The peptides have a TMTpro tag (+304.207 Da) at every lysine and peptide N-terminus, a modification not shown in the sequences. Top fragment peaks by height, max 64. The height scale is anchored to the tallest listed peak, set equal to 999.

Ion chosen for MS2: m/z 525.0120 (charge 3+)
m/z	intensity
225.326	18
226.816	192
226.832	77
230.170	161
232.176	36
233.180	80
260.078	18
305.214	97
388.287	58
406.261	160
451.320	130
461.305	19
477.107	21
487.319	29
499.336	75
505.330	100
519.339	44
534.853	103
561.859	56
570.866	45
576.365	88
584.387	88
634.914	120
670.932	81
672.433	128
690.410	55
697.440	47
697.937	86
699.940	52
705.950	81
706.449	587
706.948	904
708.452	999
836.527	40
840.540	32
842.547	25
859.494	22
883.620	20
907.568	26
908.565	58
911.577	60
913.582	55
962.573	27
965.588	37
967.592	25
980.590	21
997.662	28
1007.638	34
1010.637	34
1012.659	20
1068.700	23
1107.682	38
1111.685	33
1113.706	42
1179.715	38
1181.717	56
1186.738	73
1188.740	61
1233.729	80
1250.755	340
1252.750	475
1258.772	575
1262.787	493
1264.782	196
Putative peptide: LSAGGKK (0.90)
Elemental formula: C52[13C]21H128N12[15N]6O18
Mass error: -2.5 ppm
Matched intensity: 11%
Observed mass: 1572.014 Da
Assigned peaks:
| m/z | ion |
|---|---|
| 451.320 | y1 |
| 534.853 | y5(2+) |
| 505.330 | b2 |
| 305.214 | intact tag |
| 576.365 | b3 |
| 499.336 | y4(2+) |
| 561.859 | b6(2+) |
| 690.410 | b5 |
| 519.339 | prec-NH3(3+) |
| 487.319 | b2-H2O |
| 997.662 | y4 |
| 1068.700 | y5 |
| 883.620 | y2 |

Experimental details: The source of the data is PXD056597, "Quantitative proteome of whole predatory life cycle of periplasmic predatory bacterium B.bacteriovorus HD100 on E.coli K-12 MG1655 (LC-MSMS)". Species of origin: Bdellovibrio bacteriovorus HD100. Sample details: strain: HD100 and K-12 MG1655; material: cell pellet; genotype: wild type; medium: Ca/HEPES buffer. Digestion was done with trypsin. What were the spectra measured on? Orbitrap Fusion Lumos.